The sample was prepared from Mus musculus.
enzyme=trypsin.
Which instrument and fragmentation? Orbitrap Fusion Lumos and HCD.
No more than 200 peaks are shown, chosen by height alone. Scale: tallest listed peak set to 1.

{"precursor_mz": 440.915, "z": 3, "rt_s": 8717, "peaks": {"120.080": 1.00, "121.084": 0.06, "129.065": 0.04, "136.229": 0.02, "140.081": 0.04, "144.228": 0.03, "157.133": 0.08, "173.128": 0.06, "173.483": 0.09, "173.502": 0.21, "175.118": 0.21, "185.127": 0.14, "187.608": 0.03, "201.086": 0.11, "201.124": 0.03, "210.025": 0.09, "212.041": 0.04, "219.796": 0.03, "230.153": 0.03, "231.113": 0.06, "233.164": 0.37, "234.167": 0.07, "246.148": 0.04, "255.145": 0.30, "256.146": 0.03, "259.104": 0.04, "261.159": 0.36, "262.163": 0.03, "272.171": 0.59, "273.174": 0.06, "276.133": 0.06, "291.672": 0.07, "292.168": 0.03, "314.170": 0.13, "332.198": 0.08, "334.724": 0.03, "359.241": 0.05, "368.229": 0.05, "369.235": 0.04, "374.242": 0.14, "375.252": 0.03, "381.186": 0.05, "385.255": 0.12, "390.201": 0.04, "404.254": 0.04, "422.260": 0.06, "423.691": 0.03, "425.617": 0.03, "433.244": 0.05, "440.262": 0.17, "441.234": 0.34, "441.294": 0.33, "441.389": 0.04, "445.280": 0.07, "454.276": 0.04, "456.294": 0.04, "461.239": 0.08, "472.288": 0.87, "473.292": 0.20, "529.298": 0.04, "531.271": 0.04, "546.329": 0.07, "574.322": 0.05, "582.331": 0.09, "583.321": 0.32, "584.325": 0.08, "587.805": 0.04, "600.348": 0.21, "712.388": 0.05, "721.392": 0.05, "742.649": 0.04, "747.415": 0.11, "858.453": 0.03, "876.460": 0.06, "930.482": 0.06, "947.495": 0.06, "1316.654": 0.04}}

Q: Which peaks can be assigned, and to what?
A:
- y1+, 175.118
- y2+, 272.171
- y3+, 385.255
- y4+, 472.288
- y5+, 600.348
- y6+, 747.415
- y7+, 876.460
- y8+, 947.495
- b2+, 261.159
- b3+, 374.242
- b4+, 445.280
- b5+, 574.322
- b6+, 721.392
- y2-NH3+, 255.145
- y3-NH3+, 368.229
- y4-H2O+, 454.276
- y5-H2O+, 582.331
- y5-NH3+, 583.321
- y5-H2O++, 291.672
- y7-H2O+, 858.453
- a2+, 233.164
- a5+, 546.329
- LA-CO internal, 157.133
- SI-CO internal, 173.128
- LA internal, 185.127
- AE internal, 201.086
- SI internal, 201.124
- FQ internal, 276.133
- LAE internal, 314.170
- FLA internal, 332.198
- FLAE internal, 461.239
- F immonium, 120.080
- F immonium M+1, 121.084
- a2+ M+1, 234.167
- y2-NH3+ M+1, 256.146
- b2+ M+1, 262.163
- y2+ M+1, 273.174
- y4+ M+1, 473.292
- y5-NH3+ M+1, 584.325

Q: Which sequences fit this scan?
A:
- LFLAEFQSIPR (secure)

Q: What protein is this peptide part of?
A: Receptor-type tyrosine-protein phosphatase C (Ptprc, P06800), residues 641 to 651; it is shared, with other genes numbering 1.

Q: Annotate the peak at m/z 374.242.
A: Ion: b3+. m/z: 374.242. Corresponds to the first 3 residues (LFL), charge 1+.

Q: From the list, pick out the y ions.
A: y1, y2, y3, y4, y5, y6, y7 and y8.

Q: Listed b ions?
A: b2, b3, b4, b5 and b6.